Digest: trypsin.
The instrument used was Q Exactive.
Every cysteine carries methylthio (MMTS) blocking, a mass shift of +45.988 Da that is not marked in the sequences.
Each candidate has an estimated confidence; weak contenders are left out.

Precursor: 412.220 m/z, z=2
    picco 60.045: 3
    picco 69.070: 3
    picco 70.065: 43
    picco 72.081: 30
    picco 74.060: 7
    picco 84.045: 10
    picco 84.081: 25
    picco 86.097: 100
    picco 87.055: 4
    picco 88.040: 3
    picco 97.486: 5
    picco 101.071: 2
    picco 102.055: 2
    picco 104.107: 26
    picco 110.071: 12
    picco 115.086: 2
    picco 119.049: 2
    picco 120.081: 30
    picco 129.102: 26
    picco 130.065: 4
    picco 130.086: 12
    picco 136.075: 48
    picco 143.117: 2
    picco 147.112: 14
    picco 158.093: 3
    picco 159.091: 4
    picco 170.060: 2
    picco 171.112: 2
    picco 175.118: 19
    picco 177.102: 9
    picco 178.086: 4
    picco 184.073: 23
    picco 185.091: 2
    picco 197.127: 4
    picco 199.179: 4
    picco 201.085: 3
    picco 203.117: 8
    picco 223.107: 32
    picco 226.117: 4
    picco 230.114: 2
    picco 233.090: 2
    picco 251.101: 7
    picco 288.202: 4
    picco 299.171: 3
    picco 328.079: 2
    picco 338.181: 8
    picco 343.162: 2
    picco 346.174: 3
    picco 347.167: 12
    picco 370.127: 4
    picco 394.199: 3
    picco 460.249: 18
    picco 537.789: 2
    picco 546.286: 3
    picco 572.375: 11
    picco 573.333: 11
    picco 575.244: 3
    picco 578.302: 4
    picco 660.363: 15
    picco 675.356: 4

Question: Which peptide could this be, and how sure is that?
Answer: YSILGDR (99%)

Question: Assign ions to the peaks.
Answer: 60.045 (immonium S) | 86.097 (immonium L/I) | 88.040 (immonium D) | 136.075 (immonium Y) | 143.117 (int. LG-CO) | 158.093 (y1-NH3) | 171.112 (int. LG) | 175.118 (y1) | 223.107 (a2) | 233.090 (b2-H2O) | 251.101 (b2) | 346.174 (b3-H2O) | 347.167 (y3) | 460.249 (y4) | 573.333 (y5) | 660.363 (y6)